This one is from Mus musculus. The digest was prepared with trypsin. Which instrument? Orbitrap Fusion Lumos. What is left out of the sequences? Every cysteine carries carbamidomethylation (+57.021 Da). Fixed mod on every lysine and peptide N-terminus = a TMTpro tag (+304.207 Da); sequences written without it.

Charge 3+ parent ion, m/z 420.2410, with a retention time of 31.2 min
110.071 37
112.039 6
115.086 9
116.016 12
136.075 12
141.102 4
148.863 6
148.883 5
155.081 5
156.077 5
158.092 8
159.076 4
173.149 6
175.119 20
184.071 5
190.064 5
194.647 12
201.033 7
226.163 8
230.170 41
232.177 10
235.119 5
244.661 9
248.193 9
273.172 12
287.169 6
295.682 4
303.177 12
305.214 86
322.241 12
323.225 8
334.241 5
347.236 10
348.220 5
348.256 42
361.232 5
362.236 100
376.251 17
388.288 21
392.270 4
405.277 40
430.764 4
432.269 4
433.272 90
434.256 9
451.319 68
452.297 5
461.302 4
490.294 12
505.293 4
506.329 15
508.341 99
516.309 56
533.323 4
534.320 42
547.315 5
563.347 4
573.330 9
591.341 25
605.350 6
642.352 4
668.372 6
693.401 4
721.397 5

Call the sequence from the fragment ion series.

The precursor at m/z 420.2410 with charge 3+ has a neutral mass of 1257.701 Da.

From the C-terminus, the y series, with water plus one proton (19.018) as its origin:
y1 451.319: +432.301 = K(+304.21)
y2 508.341: +57.022 = G
y3 668.372: +160.031 = C(+57.02)
Between the last y ion and the whole peptide (MH+): 590.34 = residues not identified by this step

The b-ion series, read from the N-terminus, with a start of 1.007 (one proton):
b1 362.236: +361.229 = G with the terminal +304.21
b2 433.272: +71.036 = A
b3 534.320: +101.048 = T
b4 591.341: +57.021 = G
What remains between the final b ion and the whole peptide (MH+, less water)? 649.36 = residues not identified by this step

GATGCGK matches; calculated mass 1257.700 Da.

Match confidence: 0.98
Peak labels:
m/z 159.076: TG internal
m/z 226.163: y1++
m/z 305.214: tag ion
m/z 334.241: a1+
m/z 362.236: b1+
m/z 405.277: a2+
m/z 433.272: b2+
m/z 451.319: y1+
m/z 506.329: a3+
m/z 508.341: y2+
m/z 516.309: b3-H2O+
m/z 534.320: b3+
m/z 563.347: a4+
m/z 573.330: b4-H2O+
m/z 591.341: b4+
m/z 668.372: y3+